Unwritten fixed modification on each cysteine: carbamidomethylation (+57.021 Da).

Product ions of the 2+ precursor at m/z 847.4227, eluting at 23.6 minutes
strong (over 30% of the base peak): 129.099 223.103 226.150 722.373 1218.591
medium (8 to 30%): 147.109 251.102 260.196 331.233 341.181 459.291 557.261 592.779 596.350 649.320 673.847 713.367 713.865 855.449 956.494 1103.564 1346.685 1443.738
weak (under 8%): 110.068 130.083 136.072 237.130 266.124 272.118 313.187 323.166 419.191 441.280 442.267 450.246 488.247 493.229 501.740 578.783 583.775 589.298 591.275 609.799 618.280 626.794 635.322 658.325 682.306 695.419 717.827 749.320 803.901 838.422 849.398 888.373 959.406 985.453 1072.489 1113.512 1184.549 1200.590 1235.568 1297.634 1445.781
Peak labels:
260.196	y(2)
331.233	y(3)
459.291	y(4)
596.350	y(5)
695.419	y(6)
855.449	y(7)
956.494	y(8)
1103.564	y(9)
1218.591	y(10)
609.799	y(10) 2+
1346.685	y(11)
673.847	y(11) 2+
1443.738	y(12)
722.373	y(12) 2+
803.901	y(13) 2+
251.102	b(2)
591.275	b(5)
618.280	b(10) 2+
682.306	b(11) 2+
717.827	b(12) 2+
441.280	y(4)-H2O
442.267	y(4)-NH3
1200.590	y(10)-H2O
713.367	y(12)-H2O 2+
713.865	y(12)-NH3 2+
838.422	precursor-H2O 2+
266.124	internal-HQ
313.187	internal-QAL
341.181	internal-PKD
450.246	internal-HQAL
488.247	internal-PKDF
589.298	internal-PKDFT
Candidate: SYPKDFTCVHQALK, probability 99%
PTMs: only the fixed ones | Precursor mass error: +0.9 ppm | Cleavages seen: 12 of 13 | Protein match: Plasma protease C1 inhibitor (SERPING1, P05155) | Residues: 198-211 | Protein's organism: Homo sapiens

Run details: In terms of species, the sample is from Homo sapiens. Sample conditions: material: urine; clinical group: healthy; extract: protein fraction (ultrafiltration retentate, digested); fraction: fraction 7-9; method: LC-MS/MS, Q Exactive. Fragmented by HCD.